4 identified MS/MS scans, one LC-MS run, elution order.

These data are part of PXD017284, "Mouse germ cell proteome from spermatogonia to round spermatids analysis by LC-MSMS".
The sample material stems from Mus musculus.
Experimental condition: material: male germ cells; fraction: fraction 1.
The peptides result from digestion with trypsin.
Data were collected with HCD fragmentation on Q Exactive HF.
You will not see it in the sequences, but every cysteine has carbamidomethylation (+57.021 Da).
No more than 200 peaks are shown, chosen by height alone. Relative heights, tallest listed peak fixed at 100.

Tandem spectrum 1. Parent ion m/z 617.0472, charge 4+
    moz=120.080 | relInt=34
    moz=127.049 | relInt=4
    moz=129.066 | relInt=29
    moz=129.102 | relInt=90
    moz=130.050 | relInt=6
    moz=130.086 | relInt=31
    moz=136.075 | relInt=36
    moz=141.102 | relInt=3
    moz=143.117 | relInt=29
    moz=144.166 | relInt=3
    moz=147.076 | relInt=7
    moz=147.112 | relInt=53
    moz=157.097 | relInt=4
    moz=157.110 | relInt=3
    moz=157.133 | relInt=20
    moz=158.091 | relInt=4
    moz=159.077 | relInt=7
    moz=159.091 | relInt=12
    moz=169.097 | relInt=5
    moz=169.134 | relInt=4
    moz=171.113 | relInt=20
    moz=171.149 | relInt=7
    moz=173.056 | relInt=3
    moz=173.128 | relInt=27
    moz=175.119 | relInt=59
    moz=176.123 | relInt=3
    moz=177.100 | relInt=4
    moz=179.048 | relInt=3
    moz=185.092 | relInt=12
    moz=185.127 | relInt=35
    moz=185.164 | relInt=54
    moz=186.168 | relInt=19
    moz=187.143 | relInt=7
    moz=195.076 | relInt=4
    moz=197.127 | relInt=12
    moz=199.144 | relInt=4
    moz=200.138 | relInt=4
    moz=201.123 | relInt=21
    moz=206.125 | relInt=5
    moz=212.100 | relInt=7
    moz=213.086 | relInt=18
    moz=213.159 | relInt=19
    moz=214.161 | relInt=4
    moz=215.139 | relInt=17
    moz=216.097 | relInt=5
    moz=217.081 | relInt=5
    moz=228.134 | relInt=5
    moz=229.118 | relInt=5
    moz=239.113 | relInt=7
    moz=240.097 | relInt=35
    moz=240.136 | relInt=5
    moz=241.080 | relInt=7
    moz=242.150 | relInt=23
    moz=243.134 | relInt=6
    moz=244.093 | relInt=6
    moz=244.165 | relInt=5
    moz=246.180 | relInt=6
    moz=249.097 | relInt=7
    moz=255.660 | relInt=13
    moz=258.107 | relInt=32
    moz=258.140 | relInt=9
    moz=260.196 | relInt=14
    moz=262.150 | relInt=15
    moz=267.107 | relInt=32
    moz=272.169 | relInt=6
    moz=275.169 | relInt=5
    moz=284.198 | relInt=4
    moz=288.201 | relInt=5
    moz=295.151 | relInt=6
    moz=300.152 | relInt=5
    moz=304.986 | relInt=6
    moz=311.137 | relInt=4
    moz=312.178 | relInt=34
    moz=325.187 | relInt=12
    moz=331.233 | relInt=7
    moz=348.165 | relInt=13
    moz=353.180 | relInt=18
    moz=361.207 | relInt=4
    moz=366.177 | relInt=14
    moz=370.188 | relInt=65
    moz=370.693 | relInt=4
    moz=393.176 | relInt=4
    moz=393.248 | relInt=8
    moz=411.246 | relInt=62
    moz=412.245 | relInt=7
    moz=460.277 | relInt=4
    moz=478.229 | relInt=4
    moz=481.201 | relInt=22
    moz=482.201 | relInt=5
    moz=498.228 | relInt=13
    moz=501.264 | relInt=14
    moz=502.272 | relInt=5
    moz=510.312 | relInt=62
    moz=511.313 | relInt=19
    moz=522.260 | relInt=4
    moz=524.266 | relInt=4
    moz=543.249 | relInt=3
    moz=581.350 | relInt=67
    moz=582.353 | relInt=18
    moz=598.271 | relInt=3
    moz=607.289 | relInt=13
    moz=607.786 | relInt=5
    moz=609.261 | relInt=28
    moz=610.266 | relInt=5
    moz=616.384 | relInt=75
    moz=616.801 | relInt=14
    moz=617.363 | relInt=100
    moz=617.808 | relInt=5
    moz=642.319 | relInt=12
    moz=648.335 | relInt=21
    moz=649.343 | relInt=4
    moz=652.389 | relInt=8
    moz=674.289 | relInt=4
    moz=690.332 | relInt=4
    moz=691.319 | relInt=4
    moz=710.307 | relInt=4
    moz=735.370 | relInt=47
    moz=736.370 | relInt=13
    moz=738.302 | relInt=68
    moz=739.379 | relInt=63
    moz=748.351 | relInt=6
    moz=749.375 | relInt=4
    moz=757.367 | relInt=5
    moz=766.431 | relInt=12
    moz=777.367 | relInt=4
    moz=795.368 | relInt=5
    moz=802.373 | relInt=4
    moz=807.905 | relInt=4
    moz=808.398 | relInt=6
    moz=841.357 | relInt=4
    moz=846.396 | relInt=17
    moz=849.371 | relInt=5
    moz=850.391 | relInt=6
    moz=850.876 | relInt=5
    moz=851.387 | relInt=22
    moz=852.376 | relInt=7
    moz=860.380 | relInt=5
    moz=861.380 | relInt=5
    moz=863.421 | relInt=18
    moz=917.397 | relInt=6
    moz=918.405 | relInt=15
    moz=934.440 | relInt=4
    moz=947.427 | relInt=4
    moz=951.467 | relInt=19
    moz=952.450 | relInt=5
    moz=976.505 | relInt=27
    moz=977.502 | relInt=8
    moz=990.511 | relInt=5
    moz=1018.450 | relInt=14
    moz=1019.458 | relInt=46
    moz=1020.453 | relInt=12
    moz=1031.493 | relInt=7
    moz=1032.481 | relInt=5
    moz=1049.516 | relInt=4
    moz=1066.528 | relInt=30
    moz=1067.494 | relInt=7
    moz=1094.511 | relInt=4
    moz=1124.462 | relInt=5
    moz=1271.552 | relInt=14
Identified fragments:
175.119  y1 +R
312.178  y2 +H
411.246  y3 +V
206.125  y3++
510.312  y4 +V
255.660  y4++
581.350  y5 +A
652.389  y6 +A
766.431  y7 +N
1066.528  y10 +N[Deamidated]GQ
807.905  y15++
267.107  b2 +HE
366.177  b3 +V
481.201  b4 +D
609.261  b5 +Q
738.302  b6 +E
851.387  b7 +L
1271.552  b11
157.110  y1-H2O
158.091  y1-NH3
295.151  y2-NH3
1049.516  y10-NH3
249.097  b2-H2O
348.165  b3-H2O
691.319  b12-H2O++
1019.458  b19-NH3++
239.113  a2
710.307  a6
242.150  internal AAV
120.080  immonium F
176.123  y1 isotope
482.201  b4 isotope
511.313  y4 isotope
582.353  y5 isotope
610.266  b5 isotope
Match: HEVDQELTDGFKN[Deamidated]GQNAAVVHR
Estimated confidence: 90%
Formula: C104H161N33O37; Theoretical neutral mass: 2464.1731 Da; Taxon: Mus musculus; Neutral mass: 2464.160 Da

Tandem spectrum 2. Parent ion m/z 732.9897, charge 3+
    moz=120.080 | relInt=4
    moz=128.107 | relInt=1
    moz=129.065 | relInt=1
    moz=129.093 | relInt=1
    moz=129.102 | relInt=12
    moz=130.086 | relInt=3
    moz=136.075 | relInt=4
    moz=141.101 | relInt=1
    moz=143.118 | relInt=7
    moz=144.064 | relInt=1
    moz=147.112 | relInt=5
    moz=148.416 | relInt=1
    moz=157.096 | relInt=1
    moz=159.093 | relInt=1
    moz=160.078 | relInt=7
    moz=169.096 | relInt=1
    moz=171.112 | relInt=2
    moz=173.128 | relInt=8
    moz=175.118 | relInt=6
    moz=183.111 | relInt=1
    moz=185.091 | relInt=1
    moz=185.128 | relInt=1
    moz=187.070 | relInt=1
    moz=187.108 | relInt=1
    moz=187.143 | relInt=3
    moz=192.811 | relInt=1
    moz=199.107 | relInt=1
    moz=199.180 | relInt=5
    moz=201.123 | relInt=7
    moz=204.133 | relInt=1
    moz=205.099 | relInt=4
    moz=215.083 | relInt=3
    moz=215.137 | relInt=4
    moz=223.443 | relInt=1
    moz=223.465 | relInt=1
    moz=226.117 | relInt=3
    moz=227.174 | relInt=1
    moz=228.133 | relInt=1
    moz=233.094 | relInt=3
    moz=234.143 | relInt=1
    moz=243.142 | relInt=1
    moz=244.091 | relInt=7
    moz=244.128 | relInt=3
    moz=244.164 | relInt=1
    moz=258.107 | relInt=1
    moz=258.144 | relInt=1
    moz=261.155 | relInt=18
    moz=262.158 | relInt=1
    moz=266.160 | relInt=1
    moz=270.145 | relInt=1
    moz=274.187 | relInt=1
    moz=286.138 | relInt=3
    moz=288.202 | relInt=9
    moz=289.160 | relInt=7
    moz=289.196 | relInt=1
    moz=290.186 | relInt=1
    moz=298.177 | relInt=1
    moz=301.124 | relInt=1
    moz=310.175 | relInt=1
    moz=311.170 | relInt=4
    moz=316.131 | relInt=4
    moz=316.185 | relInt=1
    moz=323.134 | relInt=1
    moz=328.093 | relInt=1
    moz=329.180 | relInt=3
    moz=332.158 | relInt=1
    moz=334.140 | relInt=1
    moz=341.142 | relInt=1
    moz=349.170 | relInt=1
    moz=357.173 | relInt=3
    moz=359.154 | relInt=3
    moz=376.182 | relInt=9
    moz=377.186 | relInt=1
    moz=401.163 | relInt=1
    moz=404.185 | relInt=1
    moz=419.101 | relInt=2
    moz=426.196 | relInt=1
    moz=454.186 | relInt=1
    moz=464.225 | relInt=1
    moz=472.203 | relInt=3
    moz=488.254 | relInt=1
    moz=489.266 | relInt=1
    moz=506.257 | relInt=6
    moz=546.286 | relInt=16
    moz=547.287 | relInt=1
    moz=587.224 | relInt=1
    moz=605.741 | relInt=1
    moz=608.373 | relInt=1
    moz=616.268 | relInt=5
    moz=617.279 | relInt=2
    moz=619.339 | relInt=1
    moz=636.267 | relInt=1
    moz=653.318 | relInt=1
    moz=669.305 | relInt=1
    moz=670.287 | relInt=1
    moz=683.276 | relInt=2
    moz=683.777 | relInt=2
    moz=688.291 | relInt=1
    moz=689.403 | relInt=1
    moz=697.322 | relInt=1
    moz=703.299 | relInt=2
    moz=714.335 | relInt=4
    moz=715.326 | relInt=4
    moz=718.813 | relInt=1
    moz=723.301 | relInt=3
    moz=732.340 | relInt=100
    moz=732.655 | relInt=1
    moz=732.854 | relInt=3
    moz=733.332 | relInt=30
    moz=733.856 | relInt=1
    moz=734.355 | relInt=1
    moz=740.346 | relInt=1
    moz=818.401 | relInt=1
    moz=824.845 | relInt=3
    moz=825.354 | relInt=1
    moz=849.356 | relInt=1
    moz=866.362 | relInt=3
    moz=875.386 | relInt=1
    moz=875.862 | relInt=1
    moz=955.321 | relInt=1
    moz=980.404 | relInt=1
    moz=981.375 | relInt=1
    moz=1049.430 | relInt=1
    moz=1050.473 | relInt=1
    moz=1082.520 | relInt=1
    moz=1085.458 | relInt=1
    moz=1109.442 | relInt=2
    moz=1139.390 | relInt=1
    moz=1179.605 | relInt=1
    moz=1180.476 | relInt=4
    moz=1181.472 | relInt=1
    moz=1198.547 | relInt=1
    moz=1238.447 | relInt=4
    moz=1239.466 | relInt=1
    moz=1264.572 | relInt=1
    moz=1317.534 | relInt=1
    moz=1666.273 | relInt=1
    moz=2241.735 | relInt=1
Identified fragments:
175.118  y1 +R
289.160  y2 +N
404.185  y3 +D
616.268  y5 +PD
703.299  y6 +S
866.362  y7 +Y
980.404  y8 +N
1109.442  y9 +E
1180.476  y10 +A
1317.534  y11 +H
824.845  y14++ +PAY
875.386  y15++ +T
233.094  b2 +MT
334.140  b3 +T
215.083  b2-H2O
316.131  b3-H2O
1198.547  b11-H2O
205.099  a2
732.655  parent+++
136.075  immonium Y
825.354  y14++ isotope
1181.472  y10 isotope
Match: MTTLTPAYHAENYSPDDNR via the M+1 peak
Estimated confidence: 99%
Formula: C93H138N26O34S; Theoretical neutral mass: 2194.9589 Da; Taxon: Mus musculus; Neutral mass: 2195.947 Da (M+1 peak)

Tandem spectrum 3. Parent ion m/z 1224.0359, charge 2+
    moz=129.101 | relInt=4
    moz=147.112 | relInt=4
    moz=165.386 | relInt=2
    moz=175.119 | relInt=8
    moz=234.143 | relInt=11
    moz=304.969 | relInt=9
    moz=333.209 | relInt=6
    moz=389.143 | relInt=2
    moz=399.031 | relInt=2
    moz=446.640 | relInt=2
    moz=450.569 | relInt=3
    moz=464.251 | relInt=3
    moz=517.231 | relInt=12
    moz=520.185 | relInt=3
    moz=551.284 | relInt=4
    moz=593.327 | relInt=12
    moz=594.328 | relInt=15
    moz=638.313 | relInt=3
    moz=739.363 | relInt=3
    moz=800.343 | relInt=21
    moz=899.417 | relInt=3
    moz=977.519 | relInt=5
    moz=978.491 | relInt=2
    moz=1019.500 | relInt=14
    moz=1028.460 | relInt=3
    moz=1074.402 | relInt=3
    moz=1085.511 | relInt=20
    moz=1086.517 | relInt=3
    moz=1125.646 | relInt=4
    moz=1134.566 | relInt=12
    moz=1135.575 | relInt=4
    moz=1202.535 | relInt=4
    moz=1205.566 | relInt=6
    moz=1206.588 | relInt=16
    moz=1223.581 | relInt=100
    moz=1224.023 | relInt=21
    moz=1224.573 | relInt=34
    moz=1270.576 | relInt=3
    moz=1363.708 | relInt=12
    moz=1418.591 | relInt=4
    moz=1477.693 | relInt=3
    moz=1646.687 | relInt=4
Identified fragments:
147.112  y1 +K
234.143  y2 +S
333.209  y3 +V
464.251  y4 +M
551.284  y5 +S
638.313  y6 +S
739.363  y7 +T
1028.460  y10 +SAM
1646.687  y16
517.231  b5
800.343  b8 +PAD
899.417  b9 +V
1202.535  b12 +SSE
1418.591  b14 +TD
129.101  y1-H2O
Match: TSGRDPADVSSETDSAMTSSMVSK via the M+1 peak
Estimated confidence: 99%
Formula: C95H160N28O43S2; Theoretical neutral mass: 2445.0635 Da; Taxon: Mus musculus; Neutral mass: 2446.057 Da (M+1 peak)

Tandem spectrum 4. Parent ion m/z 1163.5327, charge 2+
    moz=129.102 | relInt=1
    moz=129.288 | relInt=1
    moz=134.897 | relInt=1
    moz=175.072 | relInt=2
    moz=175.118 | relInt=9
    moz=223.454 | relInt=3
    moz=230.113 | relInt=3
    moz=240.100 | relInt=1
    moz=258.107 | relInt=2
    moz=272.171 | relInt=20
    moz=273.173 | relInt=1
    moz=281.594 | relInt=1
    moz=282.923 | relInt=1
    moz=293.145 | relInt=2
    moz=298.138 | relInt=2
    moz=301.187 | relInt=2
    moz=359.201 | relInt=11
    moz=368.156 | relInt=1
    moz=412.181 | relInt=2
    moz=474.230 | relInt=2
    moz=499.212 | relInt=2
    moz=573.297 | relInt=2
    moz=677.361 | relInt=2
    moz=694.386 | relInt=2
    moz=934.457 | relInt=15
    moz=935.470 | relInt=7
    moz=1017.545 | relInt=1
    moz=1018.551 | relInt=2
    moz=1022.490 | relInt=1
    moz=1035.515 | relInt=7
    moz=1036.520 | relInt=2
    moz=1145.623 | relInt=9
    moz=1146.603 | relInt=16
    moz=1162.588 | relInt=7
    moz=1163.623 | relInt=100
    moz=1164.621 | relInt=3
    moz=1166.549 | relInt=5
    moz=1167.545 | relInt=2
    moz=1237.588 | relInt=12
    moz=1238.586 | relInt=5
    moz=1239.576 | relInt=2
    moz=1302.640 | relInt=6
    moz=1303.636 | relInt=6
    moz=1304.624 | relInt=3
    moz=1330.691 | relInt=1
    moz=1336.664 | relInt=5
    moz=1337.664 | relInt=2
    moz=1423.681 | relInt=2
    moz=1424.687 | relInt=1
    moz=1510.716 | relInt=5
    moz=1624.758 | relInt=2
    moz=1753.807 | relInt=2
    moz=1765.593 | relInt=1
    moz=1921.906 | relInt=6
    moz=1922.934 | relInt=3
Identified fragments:
175.118  y1 +R
272.171  y2 +P
359.201  y3 +S
474.230  y4 +D
573.297  y5 +V
934.457  y8 +PTY
1035.515  y9 +T
1166.549  y10 +M
1237.588  y11 +A
1336.664  y12 +V
1423.681  y13 +S
1510.716  y14 +S
1624.758  y15 +N
1753.807  y16 +E
1921.906  y18 +PA
175.072  b2 +SS
258.107  b3-H2O
230.113  internal TQ
298.138  internal PAE
412.181  internal PAEN
499.212  internal PAENS
273.173  y2 isotope
1036.520  y9 isotope
1167.545  y10 isotope
1238.586  y11 isotope
1337.664  y12 isotope
1424.687  y13 isotope
Match: SSTQPAENSSVAMTPTYVDSPR via the M+1 peak
Estimated confidence: 99%
Formula: C96H153N27O38S; Theoretical neutral mass: 2324.0591 Da; Taxon: Mus musculus; Neutral mass: 2325.051 Da (M+1 peak)